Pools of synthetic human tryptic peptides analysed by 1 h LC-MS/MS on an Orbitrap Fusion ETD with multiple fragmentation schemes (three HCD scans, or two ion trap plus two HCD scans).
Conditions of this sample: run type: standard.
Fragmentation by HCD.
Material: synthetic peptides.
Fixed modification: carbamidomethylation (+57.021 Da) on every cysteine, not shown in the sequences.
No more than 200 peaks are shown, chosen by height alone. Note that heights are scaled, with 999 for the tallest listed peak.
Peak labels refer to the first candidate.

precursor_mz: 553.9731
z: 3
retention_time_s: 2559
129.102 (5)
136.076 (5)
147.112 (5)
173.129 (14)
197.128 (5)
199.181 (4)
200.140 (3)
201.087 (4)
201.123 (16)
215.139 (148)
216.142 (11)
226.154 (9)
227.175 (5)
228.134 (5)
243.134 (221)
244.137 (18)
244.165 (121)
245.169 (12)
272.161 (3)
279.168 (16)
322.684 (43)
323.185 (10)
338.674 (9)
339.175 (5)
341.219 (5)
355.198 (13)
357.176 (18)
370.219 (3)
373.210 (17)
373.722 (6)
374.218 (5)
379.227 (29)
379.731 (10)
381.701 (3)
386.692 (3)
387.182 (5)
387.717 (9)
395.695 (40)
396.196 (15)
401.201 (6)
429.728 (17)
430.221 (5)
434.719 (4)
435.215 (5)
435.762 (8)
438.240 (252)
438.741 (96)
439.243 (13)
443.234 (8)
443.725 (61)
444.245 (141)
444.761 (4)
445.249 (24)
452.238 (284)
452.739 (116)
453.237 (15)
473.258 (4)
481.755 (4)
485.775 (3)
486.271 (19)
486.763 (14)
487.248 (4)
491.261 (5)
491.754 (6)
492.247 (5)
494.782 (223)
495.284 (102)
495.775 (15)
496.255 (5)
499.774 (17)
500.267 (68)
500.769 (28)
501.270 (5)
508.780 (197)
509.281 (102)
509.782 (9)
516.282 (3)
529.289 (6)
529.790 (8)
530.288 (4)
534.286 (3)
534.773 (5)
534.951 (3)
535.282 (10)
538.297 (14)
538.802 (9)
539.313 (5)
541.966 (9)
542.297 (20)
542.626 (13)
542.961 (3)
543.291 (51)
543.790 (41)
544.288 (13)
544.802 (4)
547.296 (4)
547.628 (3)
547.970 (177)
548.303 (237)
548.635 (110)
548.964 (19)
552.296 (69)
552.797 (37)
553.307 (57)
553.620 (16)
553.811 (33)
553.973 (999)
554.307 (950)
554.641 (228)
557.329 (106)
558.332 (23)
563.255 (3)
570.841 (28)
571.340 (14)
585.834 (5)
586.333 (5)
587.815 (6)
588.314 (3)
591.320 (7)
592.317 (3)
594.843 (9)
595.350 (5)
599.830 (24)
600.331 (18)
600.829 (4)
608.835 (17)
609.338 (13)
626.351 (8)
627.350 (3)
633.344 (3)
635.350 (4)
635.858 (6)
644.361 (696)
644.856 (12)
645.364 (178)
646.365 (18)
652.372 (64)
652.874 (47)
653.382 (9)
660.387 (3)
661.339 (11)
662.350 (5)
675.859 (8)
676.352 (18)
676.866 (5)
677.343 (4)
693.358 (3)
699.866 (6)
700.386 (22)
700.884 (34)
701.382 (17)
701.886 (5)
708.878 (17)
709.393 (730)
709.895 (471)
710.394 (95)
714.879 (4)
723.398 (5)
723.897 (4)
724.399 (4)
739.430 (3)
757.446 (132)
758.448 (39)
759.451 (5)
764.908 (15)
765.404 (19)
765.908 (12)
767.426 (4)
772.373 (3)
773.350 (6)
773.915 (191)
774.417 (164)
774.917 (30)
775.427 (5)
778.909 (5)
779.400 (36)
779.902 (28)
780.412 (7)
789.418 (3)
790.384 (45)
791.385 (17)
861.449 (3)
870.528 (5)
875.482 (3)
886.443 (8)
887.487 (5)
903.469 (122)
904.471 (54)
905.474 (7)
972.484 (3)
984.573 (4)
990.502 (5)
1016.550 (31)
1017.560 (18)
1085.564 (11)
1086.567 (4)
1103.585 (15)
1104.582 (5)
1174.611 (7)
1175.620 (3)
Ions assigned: 129.102 [y1-H2O], 136.076 [immonium Y], 147.112 [y1], 173.129 [int. LS-CO], 199.181 [int. LL-CO], 200.140 [int. NL-CO], 201.087 [int. AE], 201.123 [int. LS], 215.139 [a2], 216.142 [a2 iso1], 226.154 [y2-H2O], 227.175 [int. LL], 228.134 [int. NL], 243.134 [b2], 244.137 [b2 iso1], 244.165 [y2], 245.169 [y2 iso1], 272.161 [int. SLA], 279.168 [y5++], 322.684 [y6++], 323.185 [y6++ iso1], 338.674 [b5++], 339.175 [b5++ iso1], 341.219 [int. NLL], 355.198 [y3-H2O], 357.176 [b3], 370.219 [y7-H2O++], 373.210 [y3], 379.227 [y7++], 379.731 [y7++ iso1], 386.692 [b6-H2O++], 387.182 [b6-NH3++], 395.695 [b6++], 396.196 [b6++ iso1], 401.201 [int. SLAE], 443.234 [b7-H2O++], 443.725 [b7-NH3++], 444.245 [y4], 445.249 [y4 iso1], 452.238 [b7++], 452.739 [b7++ iso1], 453.237 [b7++ iso2], 499.774 [b8-H2O++], 500.267 [b8-NH3++], 500.769 [b8-NH3++ iso1], 501.270 [b8-NH3++ iso2], 508.780 [b8++], 509.281 [b8++ iso1], 509.782 [b8++ iso2], 516.282 [y13+++], 539.313 [y5-H2O], 543.291 [b9-H2O++], 543.790 [b9-H2O++ iso1], 544.288 [b9-H2O++ iso2], 547.296 [int. YRNL], 547.970 [precursor-H2O+++], 548.303 [precursor-NH3+++], 548.635 [precursor-NH3+++ iso1], 548.964 [precursor-NH3+++ iso2], 552.296 [b9++], 552.797 [b9++ iso1], 553.973 [precursor+++], 554.307 [precursor+++ iso1], 554.641 [precursor+++ iso2], 557.329 [y5], 558.332 [y5 iso1], 563.255 [int. ENYR], 570.841 [y10++], 571.340 [y10++ iso1], 599.830 [b10-H2O++], 600.331 [b10-H2O++ iso1], 600.829 [b10-H2O++ iso2], 608.835 [b10++], 609.338 [b10++ iso1], 626.351 [y6-H2O], 627.350 [y6-H2O iso1], 635.350 [b11-H2O++], 635.858 [b11-H2O++ iso1], 644.361 [y6], 645.364 [y6 iso1], 646.365 [y6 iso2], 652.372 [y11++], 652.874 [y11++ iso1], 653.382 [y11++ iso2], 699.866 [b12-H2O++], 700.386 [y12-H2O++], 700.884 [y12-NH3++], 701.382 [y12-NH3++ iso1], 701.886 [y12-NH3++ iso2], 708.878 [b12++], 709.393 [y12++], 709.895 [y12++ iso1], 710.394 [y12++ iso2], 739.430 [y7-H2O], 757.446 [y7], 758.448 [y7 iso1], 759.451 [y7 iso2], 764.908 [y13-H2O++], 765.404 [y13-NH3++], 765.908 [y13-NH3++ iso1], 772.373 [b6-H2O], 773.350 [b6-NH3], 773.915 [y13++], 774.417 [y13++ iso1], 774.917 [y13++ iso2], 790.384 [b6], 791.385 [b6 iso1], 870.528 [y8], 886.443 [b7-NH3], 903.469 [b7], 904.471 [b7 iso1], 905.474 [b7 iso2], 984.573 [y9], 1016.550 [b8], 1017.560 [b8 iso1], 1085.564 [b9-H2O], 1086.567 [b9-H2O iso1], 1103.585 [b9], 1104.582 [b9 iso1]
Hits:
#1 LENYRNLLSLAEPK	confident, 99%
Theoretical neutral mass: 1658.8992 Da
Share of listed intensity explained: 87%
Bond coverage: 13 of 13
Order not fixed by the main ion series: none